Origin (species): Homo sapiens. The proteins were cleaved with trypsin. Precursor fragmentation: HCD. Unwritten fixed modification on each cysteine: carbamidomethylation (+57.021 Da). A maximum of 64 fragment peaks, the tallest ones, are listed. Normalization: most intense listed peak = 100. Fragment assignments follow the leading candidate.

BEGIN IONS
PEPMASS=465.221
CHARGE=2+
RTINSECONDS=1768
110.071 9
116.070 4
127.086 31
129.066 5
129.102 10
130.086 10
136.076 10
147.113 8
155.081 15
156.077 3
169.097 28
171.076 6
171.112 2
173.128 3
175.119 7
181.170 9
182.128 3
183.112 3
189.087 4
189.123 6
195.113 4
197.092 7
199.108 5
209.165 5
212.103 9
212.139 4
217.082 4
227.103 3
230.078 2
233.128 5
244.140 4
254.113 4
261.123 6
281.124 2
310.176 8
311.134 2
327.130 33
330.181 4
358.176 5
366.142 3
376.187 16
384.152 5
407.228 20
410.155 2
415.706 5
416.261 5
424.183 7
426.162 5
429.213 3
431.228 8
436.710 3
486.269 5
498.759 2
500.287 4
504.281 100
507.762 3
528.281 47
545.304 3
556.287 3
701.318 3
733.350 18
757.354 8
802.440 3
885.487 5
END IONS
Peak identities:
147.113  y1
310.176  y2
407.228  y3
504.281  y4
733.350  y7
415.706  y8 2+
197.092  b2
254.113  b3
311.134  b4
426.162  b5
129.102  y1-H2O
130.086  y1-NH3
486.269  y4-H2O
358.176  y7-H2O 2+
169.097  a2
127.086  internal PG-CO
155.081  internal PG
195.113  internal PP
212.103  internal PGG
230.078  internal GGD
233.128  internal PY-CO
261.123  internal PY
327.130  internal PGGD
424.183  internal PGGDP
136.076  imm Y
Hits:
#1 (+42.01)-GPGGDPPYK, 0.99
Bonds covered: 8 of 8; Protein's organism: Homo sapiens; Order taken from the database: none